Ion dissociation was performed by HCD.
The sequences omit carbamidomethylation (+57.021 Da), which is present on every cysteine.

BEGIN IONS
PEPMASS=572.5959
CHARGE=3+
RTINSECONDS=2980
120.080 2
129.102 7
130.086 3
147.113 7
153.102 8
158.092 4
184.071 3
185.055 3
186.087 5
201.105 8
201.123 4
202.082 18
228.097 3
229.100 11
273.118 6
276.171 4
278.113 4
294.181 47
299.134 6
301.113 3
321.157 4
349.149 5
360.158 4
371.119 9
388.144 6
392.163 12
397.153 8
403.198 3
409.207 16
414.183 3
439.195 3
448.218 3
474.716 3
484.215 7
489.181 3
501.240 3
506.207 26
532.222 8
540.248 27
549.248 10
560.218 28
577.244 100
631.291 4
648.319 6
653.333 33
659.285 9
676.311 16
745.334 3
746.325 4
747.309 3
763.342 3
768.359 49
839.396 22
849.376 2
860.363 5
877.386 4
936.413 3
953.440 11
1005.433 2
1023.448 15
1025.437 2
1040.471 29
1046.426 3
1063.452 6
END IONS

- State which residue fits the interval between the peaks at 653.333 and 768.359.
  The spacing of 115.026 matches aspartate (D), whose residue mass is 115.027.

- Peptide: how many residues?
  15 residues long.

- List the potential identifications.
  PMYNAVSNADLMDFK (prob. 0.99)

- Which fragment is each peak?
  - Imm-F, 120.080
- y1-H2O, 129.102
- y1-NH3, 130.086
- y1, 147.113
- int NA-CO, 158.092
- int SN-H2O, 184.071
- int NA, 186.087
- a2, 201.105
- int SN, 202.082
- b2, 229.100
- int SNA, 273.118
- y2-H2O, 276.171
- int YN, 278.113
- y2, 294.181
- int NAD, 301.113
- int YNA, 349.149
- int DLM, 360.158
- int SNAD, 388.144
- b3, 392.163
- y3, 409.207
- int YNAV, 448.218
- b4-NH3, 489.181
- b4, 506.207
- y4, 540.248
- a5, 549.248
- b5-NH3, 560.218
- b5, 577.244
- a6, 648.319
- y5, 653.333
- b6-NH3, 659.285
- b6, 676.311
- b7-H2O, 745.334
- b7, 763.342
- y6, 768.359
- y7, 839.396
- b8-NH3, 860.363
- b8, 877.386
- y8-NH3, 936.413
- y8, 953.440
- y9-NH3, 1023.448
- y9, 1040.471
- b10-NH3, 1046.426
- b10, 1063.452